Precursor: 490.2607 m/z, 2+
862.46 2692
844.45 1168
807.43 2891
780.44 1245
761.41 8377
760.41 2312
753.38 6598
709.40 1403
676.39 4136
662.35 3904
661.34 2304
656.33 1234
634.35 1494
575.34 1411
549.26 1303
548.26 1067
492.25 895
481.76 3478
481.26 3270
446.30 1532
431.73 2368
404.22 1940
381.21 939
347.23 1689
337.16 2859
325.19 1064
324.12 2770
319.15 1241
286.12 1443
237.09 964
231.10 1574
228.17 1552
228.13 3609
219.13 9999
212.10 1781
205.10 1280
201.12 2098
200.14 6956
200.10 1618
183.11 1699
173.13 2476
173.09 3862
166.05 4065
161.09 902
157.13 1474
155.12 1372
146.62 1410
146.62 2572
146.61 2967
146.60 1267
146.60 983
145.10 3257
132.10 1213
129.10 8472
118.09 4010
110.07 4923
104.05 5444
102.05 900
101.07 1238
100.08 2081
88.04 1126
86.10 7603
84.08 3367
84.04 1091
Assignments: 84.04 (Imm-E-H2O) | 84.08 (Imm-K-NH3) | 86.10 (Imm-L/I) | 102.05 (Imm-E) | 104.05 (Imm-M) | 132.10 (y1) | 145.10 (a2) | 173.09 (b2) | 201.12 (y2-H2O) | 219.13 (y2) | 286.12 (b3-H2O) | 347.23 (y3) | 404.22 (y7^2) | 446.30 (y4) | 575.34 (y5) | 676.39 (y6) | 807.43 (y7)
Call: ATMTEVKSL (confidence 99%)
Formula: C41H74N10O15S
Calculated mass: 978.5056 Da
Intensity explained: 32%
Bonds covered: 7 of 8
Protein match: Serine-threonine kinase receptor-associated protein (STRAP, Q9Y3F4)
Location: 172-180
Species: Homo sapiens

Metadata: Species sampled: Homo sapiens. Recorded for this sample: run type: fraction series; strain: SK-N-MC expressing HLA-A*02:01; material: cells; health: Ewing sarcoma; treatment: interferon gamma; dose: 100 IU/mL; time: 24 h; extract: HLA class I peptides (bb7.2 immunoprecipitation); fraction: 5. Sample preparation did not include digestion with a protease. Instrument = Orbitrap Fusion; fragmentation = HCD.